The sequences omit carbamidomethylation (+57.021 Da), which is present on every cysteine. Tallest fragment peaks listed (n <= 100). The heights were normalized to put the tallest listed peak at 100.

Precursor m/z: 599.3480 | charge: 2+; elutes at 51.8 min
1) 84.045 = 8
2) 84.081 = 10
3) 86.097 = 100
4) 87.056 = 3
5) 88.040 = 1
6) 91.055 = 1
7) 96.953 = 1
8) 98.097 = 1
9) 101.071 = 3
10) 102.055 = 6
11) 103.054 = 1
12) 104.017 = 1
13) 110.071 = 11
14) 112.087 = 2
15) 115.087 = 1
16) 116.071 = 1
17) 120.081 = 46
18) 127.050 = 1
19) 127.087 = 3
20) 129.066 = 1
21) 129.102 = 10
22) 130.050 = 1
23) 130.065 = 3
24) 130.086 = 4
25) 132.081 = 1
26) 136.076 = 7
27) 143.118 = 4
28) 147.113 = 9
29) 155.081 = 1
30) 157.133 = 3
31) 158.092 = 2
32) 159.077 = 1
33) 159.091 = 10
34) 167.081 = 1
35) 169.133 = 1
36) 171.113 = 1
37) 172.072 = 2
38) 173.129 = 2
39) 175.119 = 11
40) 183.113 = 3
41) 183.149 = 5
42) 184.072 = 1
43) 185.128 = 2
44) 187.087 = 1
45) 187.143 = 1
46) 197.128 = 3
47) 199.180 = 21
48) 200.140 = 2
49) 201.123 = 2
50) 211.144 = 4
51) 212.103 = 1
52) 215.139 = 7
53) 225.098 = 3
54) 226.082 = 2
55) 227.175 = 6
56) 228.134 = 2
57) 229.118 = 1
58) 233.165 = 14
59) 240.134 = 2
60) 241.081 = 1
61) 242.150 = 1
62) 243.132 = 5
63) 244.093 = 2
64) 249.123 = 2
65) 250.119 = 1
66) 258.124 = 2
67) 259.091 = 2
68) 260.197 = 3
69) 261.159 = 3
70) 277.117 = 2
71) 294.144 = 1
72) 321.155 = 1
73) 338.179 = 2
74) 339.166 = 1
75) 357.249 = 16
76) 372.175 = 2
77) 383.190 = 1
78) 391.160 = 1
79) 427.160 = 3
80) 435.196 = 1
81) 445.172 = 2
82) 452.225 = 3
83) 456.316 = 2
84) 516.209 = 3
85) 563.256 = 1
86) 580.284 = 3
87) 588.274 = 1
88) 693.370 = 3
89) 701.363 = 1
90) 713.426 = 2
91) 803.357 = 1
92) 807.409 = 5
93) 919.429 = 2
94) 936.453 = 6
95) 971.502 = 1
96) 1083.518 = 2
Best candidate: LIEEWAVPLK
Match confidence: near certain
Theoretical neutral mass: 1196.6805 Da
Order not shown by the fragments: E3-A6
Ion assignments: immonium L/I (86.097) | a2+ (199.180) | y3+ (357.249) | y1-H2O+ (129.102) | immonium K-NH3 (84.081) | immonium W (159.091) | y1+ (147.113) | immonium E-H2O (84.045) | immonium E (102.055) | b2+ (227.175) | y1-NH3+ (130.086) | y2+ (260.197) | internal-EEW-H2O (427.160) | internal-EEWA (516.209) | y4+ (456.316) | internal-EEW (445.172) | internal-IEE (372.175)

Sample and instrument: Digestion enzyme: trypsin. The data were collected using HCD fragmentation.